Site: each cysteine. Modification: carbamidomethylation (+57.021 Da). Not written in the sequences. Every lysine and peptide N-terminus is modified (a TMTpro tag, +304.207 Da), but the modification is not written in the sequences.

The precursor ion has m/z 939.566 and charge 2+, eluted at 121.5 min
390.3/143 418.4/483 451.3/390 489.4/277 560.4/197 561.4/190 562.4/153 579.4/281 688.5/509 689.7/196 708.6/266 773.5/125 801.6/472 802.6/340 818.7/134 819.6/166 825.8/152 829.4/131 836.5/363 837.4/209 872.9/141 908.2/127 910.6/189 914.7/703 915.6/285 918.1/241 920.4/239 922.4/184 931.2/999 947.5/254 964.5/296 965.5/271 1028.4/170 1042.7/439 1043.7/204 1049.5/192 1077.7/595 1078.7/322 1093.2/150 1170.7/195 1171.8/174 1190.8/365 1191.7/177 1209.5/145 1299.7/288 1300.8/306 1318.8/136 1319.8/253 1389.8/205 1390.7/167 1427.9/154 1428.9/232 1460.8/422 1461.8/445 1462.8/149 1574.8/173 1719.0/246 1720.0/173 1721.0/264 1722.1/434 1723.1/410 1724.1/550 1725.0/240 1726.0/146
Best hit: IAAQLLQQEQK
Confidence in the match: high, 99%
Calculated mass: 1877.1231 Da | Bond coverage: 10 of 10 | Source protein: Leucine-rich repeat and calponin homology domain-containing protein 2 (LRCH2, Q5VUJ6) | Taxon: Homo sapiens | Measured neutral mass: 1877.117 Da | Order taken from the database: none
Ions assigned:
390.3/143(a1) 418.4/483(b1) 451.3/390(y1) 489.4/277(b2) 560.4/197(b3) 561.4/190(n/a) 562.4/153(n/a) 579.4/281(y2) 688.5/509(b4) 689.7/196(b4 isotope) 708.6/266(y3) 773.5/125(a5) 801.6/472(b5) 802.6/340(n/a) 818.7/134(n/a) 819.6/166(y4-17) 825.8/152(n/a) 829.4/131(n/a) 836.5/363(y4) 837.4/209(y4 isotope) 872.9/141(n/a) 908.2/127(n/a) 910.6/189(n/a) 914.7/703(b6) 915.6/285(b6 isotope) 918.1/241(n/a) 920.4/239(n/a) 922.4/184(n/a) 931.2/999(n/a) 947.5/254(n/a) 964.5/296(y5) 965.5/271(n/a) 1028.4/170(n/a) 1042.7/439(b7) 1043.7/204(b7 isotope) 1049.5/192(n/a) 1077.7/595(y6) 1078.7/322(y6 isotope) 1093.2/150(n/a) 1170.7/195(b8) 1171.8/174(b8 isotope) 1190.8/365(y7) 1191.7/177(y7 isotope) 1209.5/145(n/a) 1299.7/288(b9) 1300.8/306(n/a) 1318.8/136(y8) 1319.8/253(n/a) 1389.8/205(y9) 1390.7/167(y9 isotope) 1427.9/154(b10) 1428.9/232(n/a) 1460.8/422(y10) 1461.8/445(y10 isotope) 1462.8/149(n/a) 1574.8/173(n/a) 1719.0/246(n/a) 1720.0/173(n/a) 1721.0/264(n/a) 1722.1/434(n/a) 1723.1/410(n/a) 1724.1/550(n/a) 1725.0/240(n/a) 1726.0/146(n/a)

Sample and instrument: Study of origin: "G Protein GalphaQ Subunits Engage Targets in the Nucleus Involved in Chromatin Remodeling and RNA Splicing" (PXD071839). The sample comes from Homo sapiens. Experimental condition: strain: HEK293A; material: cells; extract: streptavidin pulldown of biotinylated proteins; multiplexed conditions: Galphaq(Q209L)-TurboID, Galphaq(wild type)-TurboID, TurboID-CaaX control. The proteins were cleaved with trypsin. Peptides were fragmented with CID and the spectra were recorded on Orbitrap Fusion. Fragment masses are of low resolution, good to about 0.5 m/z.